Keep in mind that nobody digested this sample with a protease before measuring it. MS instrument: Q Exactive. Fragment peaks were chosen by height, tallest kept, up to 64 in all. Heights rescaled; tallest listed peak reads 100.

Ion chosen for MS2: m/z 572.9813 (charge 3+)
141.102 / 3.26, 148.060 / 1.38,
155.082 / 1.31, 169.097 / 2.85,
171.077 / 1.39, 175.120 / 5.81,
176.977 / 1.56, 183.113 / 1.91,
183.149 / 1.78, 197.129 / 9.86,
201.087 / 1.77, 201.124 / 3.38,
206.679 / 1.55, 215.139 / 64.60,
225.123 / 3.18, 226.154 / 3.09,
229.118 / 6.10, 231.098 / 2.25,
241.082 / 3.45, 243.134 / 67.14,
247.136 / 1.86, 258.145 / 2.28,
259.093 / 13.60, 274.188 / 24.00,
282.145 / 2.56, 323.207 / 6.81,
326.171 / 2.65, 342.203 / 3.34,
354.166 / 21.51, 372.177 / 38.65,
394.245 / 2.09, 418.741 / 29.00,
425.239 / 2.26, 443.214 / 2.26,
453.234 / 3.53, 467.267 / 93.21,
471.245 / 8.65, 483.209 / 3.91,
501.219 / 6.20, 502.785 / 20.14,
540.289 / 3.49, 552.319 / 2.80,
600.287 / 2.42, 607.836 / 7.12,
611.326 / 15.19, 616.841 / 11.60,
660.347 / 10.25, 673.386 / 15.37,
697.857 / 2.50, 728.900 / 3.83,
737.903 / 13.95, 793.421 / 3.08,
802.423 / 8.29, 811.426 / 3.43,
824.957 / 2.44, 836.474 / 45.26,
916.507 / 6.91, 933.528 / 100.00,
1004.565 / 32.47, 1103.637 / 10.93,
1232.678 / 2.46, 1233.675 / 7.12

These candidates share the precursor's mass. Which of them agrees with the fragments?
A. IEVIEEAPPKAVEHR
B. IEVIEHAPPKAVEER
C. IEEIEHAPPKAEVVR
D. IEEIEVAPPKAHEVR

Candidate D. A count of matched b and y ions gives 13 for A, 5 for B, 11 for C and 19 for D.

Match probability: 99%
Fragment matches: [(141.10, "internal AP-CO"), (169.10, "internal AP"), (175.12, "y1"), (201.12, "internal EV-CO"), (215.14, "a2"), (225.12, "b2-H2O"), (226.15, "internal PK"), (229.12, "internal EV"), (231.10, "internal EE-CO"), (241.08, "internal EE-H2O"), (243.13, "b2"), (259.09, "internal EE"), (274.19, "y2"), (323.21, "internal PPK"), (342.20, "internal IEV"), (354.17, "b3-H2O"), (372.18, "b3"), (394.25, "internal APPK"), (418.74, "y7²⁺"), (467.27, "y8²⁺"), (471.25, "internal EIEV"), (501.22, "internal EEIE"), (502.79, "y9²⁺"), (540.29, "y4"), (552.32, "y10²⁺"), (607.84, "y11-H2O²⁺"), (611.33, "y5"), (616.84, "y11²⁺"), (660.35, "internal PPKAHE"), (673.39, "y12²⁺"), (728.90, "y13-H2O²⁺"), (737.90, "y13²⁺"), (793.42, "y14-H2O²⁺"), (802.42, "y14²⁺"), (836.47, "y7"), (916.51, "y8-NH3"), (933.53, "y8"), (1004.57, "y9"), (1103.64, "y10"), (1232.68, "y11")]